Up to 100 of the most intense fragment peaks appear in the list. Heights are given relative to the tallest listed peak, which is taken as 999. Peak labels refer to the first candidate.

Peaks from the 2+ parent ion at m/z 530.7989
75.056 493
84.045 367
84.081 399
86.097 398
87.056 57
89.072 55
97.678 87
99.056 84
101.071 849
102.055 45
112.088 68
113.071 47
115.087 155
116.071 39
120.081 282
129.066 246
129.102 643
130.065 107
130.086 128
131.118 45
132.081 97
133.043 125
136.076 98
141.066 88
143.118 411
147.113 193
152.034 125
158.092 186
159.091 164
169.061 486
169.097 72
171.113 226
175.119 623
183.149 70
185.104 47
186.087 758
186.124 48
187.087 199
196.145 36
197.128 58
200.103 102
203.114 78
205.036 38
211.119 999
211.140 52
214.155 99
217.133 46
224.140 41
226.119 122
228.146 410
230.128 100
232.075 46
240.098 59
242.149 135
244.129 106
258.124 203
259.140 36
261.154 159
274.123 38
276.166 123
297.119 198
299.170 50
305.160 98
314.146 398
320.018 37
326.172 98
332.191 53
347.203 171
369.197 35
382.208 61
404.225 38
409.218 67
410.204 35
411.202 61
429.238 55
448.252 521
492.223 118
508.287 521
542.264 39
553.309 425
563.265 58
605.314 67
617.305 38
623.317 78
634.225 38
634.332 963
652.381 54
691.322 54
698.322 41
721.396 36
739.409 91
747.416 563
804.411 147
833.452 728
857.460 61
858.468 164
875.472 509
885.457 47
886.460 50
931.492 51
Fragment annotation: y1 (175.119), y3 (409.218), y4 (508.287), y5 (623.317), y7 (833.452), b2 (228.146), b5 (553.309), b6 (652.381), b7 (739.409), y1-NH3 (158.092), y2-NH3 (305.160), b2-NH3 (211.119), b7-H2O (721.396), internal PLD (326.172), imm L/I (86.097), imm R-NH3 (112.088), imm F (120.081)
Shortlist:
1) ARPLDVSFR	very high, 99%
Modifications: none; Precursor mass error: +0.7 ppm; Explained intensity: 28%; Backbone bonds with an ion: 6 of 8; Protein: SAM-dependent MTase RsmB/NOP-type domain-containing protein (LtaPh_1712800, A0A640KE08); Organism: Leishmania tarentolae; Stretches of unproven order: A1-R2, P3-L4
Apparently also in the isolation window: GQQLWTATR (2+), giving b2 (186.087), y2 (276.166), b3 (314.146), y3 (347.203), y4 (448.252), y5 (634.332), y6 (747.416), y7 (875.472)

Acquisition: The study's record names Leishmania tarentolae and Trypanosoma cruzi cruzi. Digestion protease: trypsin. Spectra were acquired by HCD fragmentation; the instrument was Q Exactive.